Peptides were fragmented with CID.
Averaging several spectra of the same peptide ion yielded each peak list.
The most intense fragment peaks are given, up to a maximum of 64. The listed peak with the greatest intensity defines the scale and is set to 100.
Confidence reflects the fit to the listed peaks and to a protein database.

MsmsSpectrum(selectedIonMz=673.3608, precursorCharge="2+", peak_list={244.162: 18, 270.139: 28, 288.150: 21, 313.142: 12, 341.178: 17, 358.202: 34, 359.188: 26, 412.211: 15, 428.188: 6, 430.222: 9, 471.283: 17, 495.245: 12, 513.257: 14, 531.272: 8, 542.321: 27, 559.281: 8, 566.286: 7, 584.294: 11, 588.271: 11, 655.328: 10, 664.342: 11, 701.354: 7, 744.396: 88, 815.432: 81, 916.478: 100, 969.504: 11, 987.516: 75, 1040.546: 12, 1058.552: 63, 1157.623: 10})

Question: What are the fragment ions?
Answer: 244.162 = y2, 270.139 = b3-18, 288.150 = b3, 341.178 = b4-18, 358.202 = y3, 359.188 = b4, 412.211 = b5-18, 430.222 = b5, 471.283 = y4, 513.257 = b6-18, 531.272 = b6, 542.321 = y5, 584.294 = b7-18, 655.328 = b8-18, 664.342 = precursor-18^2+, 744.396 = y7, 815.432 = y8, 916.478 = y9, 969.504 = y10-18, 987.516 = y10, 1040.546 = y11-18, 1058.552 = y11, 1157.623 = y12

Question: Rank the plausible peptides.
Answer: {"STVAATAAMAINPK": "99%"}

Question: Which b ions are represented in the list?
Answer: b3, b4, b5 and b6.

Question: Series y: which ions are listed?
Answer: y2, y3, y4, y5, y7, y8, y9, y10, y11 and y12.

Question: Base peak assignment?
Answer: m/z 916.478 = y9; the last 9 residues (TAAMAINPK), charge 1+.